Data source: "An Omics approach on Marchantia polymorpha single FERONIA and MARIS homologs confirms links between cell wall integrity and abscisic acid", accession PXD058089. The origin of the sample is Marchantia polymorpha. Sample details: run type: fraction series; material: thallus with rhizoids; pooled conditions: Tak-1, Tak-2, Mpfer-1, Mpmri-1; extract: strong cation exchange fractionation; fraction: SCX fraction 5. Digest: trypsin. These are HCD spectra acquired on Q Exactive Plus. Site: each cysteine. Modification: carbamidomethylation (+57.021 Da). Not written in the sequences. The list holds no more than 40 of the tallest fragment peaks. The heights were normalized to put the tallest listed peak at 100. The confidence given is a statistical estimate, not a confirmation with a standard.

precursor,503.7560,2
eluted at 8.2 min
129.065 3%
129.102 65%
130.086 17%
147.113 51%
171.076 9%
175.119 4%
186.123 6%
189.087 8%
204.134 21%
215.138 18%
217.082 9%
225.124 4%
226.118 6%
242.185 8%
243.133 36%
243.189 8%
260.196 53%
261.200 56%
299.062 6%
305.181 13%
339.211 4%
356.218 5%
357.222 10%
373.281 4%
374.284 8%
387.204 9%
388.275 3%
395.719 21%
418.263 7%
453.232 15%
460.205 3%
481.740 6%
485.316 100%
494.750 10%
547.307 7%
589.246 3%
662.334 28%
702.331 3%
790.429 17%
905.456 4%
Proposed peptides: {"TDKDELTGK": "confident, 99%"}
Molecular formula: C41H71N11O18; Cleavages seen: 8 of 8; Measured neutral mass: 1005.497 Da; Order taken from the database: none
Assignments: 129.102 is y1-H2O, 130.086 is y1-NH3, 147.113 is y1, 186.123 is y2-H2O, 189.087 is a2, 204.134 is y2, 217.082 is b2, 305.181 is y3, 387.204 is y7-NH3^2, 395.719 is y7^2, 418.263 is y4, 453.232 is y8^2, 460.205 is b4, 494.750 is precursor-H2O^2, 547.307 is y5, 589.246 is b5, 662.334 is y6, 702.331 is b6, 790.429 is y7, 905.456 is y8